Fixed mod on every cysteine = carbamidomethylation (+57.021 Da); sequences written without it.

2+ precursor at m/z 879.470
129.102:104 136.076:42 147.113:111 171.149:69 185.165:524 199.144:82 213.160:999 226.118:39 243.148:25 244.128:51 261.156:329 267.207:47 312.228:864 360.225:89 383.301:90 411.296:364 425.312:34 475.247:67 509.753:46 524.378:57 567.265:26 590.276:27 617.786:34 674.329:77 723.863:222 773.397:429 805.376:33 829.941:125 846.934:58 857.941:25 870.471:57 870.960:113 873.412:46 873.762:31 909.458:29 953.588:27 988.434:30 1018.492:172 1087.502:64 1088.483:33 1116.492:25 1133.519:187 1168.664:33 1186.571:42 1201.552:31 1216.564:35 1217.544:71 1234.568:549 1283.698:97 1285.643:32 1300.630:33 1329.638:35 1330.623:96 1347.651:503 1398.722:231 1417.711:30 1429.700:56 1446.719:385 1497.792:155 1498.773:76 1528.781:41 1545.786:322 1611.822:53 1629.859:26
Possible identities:
1) VIVVITDGRSQDDVNK, probability 0.99
Explained intensity: 91%
Bonds covered: 13 of 15
Protein: Collagen alpha-1(XIV) chain (COL14A1, Q05707)
Location: 1137-1152
Species: Homo sapiens
Stretches of unproven order: G8-R9, S10-Q11
Matched peaks: 147.113 -> y1, 261.156 -> y2, 360.225 -> y3, 475.247 -> y4, 590.276 -> y5, 805.376 -> y7, 1018.492 -> y9, 509.753 -> y9 2+, 1133.519 -> y10, 567.265 -> y10 2+, 1234.568 -> y11, 617.786 -> y11 2+, 1347.651 -> y12, 674.329 -> y12 2+, 1446.719 -> y13, 723.863 -> y13 2+, 1545.786 -> y14, 773.397 -> y14 2+, 829.941 -> y15 2+, 213.160 -> b2, 312.228 -> b3, 411.296 -> b4, 524.378 -> b5, 1168.664 -> b11, 1283.698 -> b12, 1398.722 -> b13, 1497.792 -> b14, 1611.822 -> b15, 129.102 -> y1-H2O, 243.148 -> y2-H2O, 244.128 -> y2-NH3, 1116.492 -> y10-NH3, 1216.564 -> y11-H2O, 1217.544 -> y11-NH3, 1329.638 -> y12-H2O, 1330.623 -> y12-NH3, 1429.700 -> y13-NH3, 185.165 -> a2, 383.301 -> a4, 870.471 -> precursor-H2O 2+, 870.960 -> precursor-NH3 2+, 171.149 -> VV-CO internal, 199.144 -> VV internal, 425.312 -> IVVI internal

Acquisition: Species of origin: Homo sapiens. Proteolysis: trypsin. The peptide ions were fragmented by HCD.